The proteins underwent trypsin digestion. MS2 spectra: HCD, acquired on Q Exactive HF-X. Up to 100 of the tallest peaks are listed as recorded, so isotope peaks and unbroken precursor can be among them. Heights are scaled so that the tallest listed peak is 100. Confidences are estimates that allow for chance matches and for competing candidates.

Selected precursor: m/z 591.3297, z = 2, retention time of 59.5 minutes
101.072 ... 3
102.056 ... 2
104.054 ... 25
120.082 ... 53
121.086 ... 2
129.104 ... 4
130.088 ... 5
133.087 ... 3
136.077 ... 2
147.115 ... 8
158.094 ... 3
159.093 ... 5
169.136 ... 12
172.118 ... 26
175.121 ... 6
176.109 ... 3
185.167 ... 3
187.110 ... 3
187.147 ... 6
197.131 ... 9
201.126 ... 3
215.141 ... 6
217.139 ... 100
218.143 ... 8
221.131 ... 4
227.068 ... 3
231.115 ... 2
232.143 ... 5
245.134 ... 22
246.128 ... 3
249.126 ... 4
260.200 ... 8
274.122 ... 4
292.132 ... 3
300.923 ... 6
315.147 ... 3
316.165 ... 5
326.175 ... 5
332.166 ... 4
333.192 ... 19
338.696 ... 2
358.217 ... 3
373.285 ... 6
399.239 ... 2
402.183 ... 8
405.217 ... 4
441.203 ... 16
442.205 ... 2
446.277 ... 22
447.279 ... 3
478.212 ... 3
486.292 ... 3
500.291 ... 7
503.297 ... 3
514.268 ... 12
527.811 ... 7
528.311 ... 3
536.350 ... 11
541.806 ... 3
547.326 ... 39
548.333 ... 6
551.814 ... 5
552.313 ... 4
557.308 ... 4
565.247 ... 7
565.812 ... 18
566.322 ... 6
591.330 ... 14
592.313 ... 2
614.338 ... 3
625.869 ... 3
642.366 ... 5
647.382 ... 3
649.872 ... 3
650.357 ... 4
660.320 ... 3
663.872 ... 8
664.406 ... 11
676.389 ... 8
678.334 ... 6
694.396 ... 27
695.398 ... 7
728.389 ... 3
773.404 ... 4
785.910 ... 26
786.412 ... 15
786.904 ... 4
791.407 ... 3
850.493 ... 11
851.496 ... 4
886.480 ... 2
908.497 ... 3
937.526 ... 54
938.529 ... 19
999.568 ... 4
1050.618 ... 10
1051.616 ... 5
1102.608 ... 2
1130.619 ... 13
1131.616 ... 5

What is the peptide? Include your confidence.
1. MLSWQYLLK, almost certain

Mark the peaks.
147.12: y1 +K
260.20: y2 +L
373.29: y3 +L
536.35: y4 +Y
664.41: y5 +Q
850.49: y6 +W
937.53: y7 +S
1050.62: y8 +L
245.13: b2 +ML
332.17: b3 +S
129.10: y1-H2O
130.09: y1-NH3
647.38: y5-NH3
217.14: a2
591.33: p^2
402.18: int SWQ
405.22: int QYL
478.21: int WQY
565.25: int SWQY
101.07: Imm-Q
104.05: Imm-M
136.08: Imm-Y
159.09: Imm-W
218.14: a2 M+1
851.50: y6 M+1
938.53: y7 M+1
1051.62: y8 M+1